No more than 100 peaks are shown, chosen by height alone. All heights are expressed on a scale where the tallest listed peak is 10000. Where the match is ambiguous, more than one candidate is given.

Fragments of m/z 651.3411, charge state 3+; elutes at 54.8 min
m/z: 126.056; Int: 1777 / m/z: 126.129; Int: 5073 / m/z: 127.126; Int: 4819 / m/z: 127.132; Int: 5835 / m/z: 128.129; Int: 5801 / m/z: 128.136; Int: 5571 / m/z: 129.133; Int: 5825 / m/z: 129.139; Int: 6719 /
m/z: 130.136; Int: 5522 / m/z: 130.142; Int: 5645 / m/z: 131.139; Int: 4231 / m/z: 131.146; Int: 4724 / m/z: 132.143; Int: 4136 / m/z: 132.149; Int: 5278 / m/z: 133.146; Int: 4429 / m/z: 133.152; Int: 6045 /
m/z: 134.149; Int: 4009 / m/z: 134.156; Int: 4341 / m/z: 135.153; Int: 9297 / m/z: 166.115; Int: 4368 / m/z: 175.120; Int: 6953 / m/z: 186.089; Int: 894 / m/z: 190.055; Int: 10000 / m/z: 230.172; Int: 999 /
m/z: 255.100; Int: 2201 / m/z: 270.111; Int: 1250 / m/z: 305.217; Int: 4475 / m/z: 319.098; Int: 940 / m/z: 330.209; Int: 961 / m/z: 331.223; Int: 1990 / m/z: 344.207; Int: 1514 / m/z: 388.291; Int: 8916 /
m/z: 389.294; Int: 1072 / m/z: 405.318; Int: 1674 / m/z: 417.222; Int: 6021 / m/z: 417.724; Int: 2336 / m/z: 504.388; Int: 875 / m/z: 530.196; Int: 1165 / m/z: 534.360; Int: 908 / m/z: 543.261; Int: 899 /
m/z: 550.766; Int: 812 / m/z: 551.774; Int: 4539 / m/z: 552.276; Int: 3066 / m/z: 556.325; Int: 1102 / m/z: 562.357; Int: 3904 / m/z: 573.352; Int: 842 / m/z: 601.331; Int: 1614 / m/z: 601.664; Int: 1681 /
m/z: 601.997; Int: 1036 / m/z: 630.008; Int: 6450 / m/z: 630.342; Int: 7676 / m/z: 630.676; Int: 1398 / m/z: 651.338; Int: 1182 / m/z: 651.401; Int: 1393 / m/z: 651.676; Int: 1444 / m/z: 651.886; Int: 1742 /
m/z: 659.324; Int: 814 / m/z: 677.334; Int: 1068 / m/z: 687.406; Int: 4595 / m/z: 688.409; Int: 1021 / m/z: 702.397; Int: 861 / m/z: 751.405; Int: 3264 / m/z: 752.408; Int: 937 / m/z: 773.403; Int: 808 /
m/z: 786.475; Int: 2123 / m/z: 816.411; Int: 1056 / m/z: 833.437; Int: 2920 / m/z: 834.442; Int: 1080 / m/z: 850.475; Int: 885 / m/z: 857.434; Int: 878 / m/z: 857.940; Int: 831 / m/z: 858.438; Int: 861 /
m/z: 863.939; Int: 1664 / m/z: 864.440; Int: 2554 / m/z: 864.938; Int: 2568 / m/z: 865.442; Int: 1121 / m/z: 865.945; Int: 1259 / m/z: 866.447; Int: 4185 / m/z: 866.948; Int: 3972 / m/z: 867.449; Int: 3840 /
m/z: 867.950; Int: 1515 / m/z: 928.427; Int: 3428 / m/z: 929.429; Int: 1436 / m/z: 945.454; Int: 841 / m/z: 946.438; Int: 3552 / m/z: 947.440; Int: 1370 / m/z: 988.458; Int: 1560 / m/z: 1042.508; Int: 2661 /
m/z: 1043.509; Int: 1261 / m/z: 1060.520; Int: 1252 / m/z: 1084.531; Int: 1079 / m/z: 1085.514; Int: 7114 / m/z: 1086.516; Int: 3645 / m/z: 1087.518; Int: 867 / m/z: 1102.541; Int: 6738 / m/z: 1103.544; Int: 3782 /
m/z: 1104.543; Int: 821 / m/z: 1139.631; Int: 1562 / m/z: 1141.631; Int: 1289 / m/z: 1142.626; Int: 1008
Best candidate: [+42.0106]-M[+15.9949]EK[+304.2071]VPGDMEIERR 99%
Molecular formula: C75[13C]7H139N21[15N]2O27S2
Calculated mass: 1950.9828 Da
Precursor error: +9.6 ppm
Intensity explained: 74%
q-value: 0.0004
Protein: Cytoglobin (Cygb, Q9CX80)
Taxon: Mus musculus
Measured neutral mass: 1951.001 Da
Peak annotations:
* 126.129 = reporter
* 127.126 = reporter
* 127.132 = reporter
* 128.129 = reporter
* 128.136 = reporter
* 129.133 = reporter
* 129.139 = reporter
* 130.136 = reporter
* 130.142 = reporter
* 131.139 = reporter
* 131.146 = reporter
* 132.143 = reporter
* 132.149 = reporter
* 133.146 = reporter
* 133.152 = reporter
* 134.149 = reporter
* 134.156 = reporter
* 135.153 = reporter
* 166.115 = y2^2
* 175.120 = y1
* 190.055 = b1
* 255.100 = b2-CH4SO
* 270.111 = internal PGD
* 305.217 = cleaved tag
* 319.098 = b2
* 331.223 = y2
* 417.222 = y6^2
* 417.724 = y6^2 iso1
* 530.196 = internal PGDME
* 534.360 = internal EK[+304.2071]-CO
* 543.261 = y9-NH3^2
* 551.774 = y9^2
* 552.276 = y9^2 iso1
* 556.325 = y4-NH3
* 562.357 = internal EK[+304.2071]
* 573.352 = y4
* 630.008 = precursor-CH4SO^3
* 630.342 = precursor-CH4SO^3 iso1
* 630.676 = precursor-CH4SO^3 iso2
* 651.338 = precursor^3
* 651.676 = precursor^3 iso1
* 687.406 = b3-CH4SO
* 688.409 = b3-CH4SO iso1
* 702.397 = y5
* 751.405 = b3
* 752.408 = b3 iso1
* 786.475 = b4-CH4SO
* 816.411 = y6-NH3
* 833.437 = y6
* 834.442 = y6 iso1
* 850.475 = b4
* 988.458 = y8-NH3
* 1084.531 = y9-H2O
* 1085.514 = y9-NH3
* 1086.516 = y9-NH3 iso1
* 1087.518 = y9-NH3 iso2
* 1102.541 = y9
* 1103.544 = y9 iso1
* 1104.543 = y9 iso2

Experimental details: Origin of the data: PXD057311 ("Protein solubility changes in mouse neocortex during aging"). The sample was taken from Mus musculus. Conditions of this sample: run type: fraction series; material: neocortex; fraction: basic pH fraction 30. Protease used: trypsin. How were the spectra acquired? On Orbitrap Exploris 480, using HCD.